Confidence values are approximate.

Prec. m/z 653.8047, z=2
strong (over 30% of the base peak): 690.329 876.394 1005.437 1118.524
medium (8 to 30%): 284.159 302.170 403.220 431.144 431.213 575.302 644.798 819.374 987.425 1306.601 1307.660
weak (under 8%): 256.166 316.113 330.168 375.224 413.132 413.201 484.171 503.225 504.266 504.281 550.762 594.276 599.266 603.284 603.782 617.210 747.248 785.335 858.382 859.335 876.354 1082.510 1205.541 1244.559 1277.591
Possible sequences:
- TSLEGEDAEDIK (99%)
Chemical formula: C53H87N13O25
Monoisotopic mass: 1305.5936 Da
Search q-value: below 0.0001
Organism: Brucella abortus
Precursor neutral mass: 1305.595 Da
Stretches of unproven order: D10-K12
Assigned peaks: y3 +DIK at 375.224, y4 +E at 504.266, y5 +A at 575.302, y6 +D at 690.329, y7 +E at 819.374, y8 +G at 876.394, y9 +E at 1005.437, y9²⁺ at 503.225, y10 +L at 1118.524, y11 +S at 1205.541, y11²⁺ at 603.284, b3 +TSL at 302.170, b4 +E at 431.213, y8-H2O at 858.382, y9-H2O at 987.425, y10-H2O²⁺ at 550.762, y11-H2O²⁺ at 594.276, b3-H2O at 284.159, b4-H2O at 413.201, b6-H2O at 599.266, b8-H2O at 785.335, a4 at 403.220, parent-H2O²⁺ at 644.798, parent at 1306.601, EGE internal at 316.113, SLE internal at 330.168, EGED internal at 431.144, y11²⁺ M+1 at 603.782

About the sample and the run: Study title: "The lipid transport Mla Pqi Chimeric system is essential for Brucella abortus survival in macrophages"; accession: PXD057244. Sample source (organism): Brucella abortus. The study characterises Mpc, a lipid transport complex with homology to the Mla and Pqi systems, in Brucella abortus, looking at its roles in envelope stress tolerance, macrophage survival and outer membrane vesicle lipid composition. This proteomics dataset is a Strep-tag pull-down of MpcA from a strain carrying chromosomal MpcA-StrepTag, used to identify its interaction partners. Experimental condition: material: cell lysate; extract: Strep-tag affinity pull-down of MpcA (MagStrep XT beads). The proteins were cleaved with trypsin. MS/MS acquired on timsTOF Pro.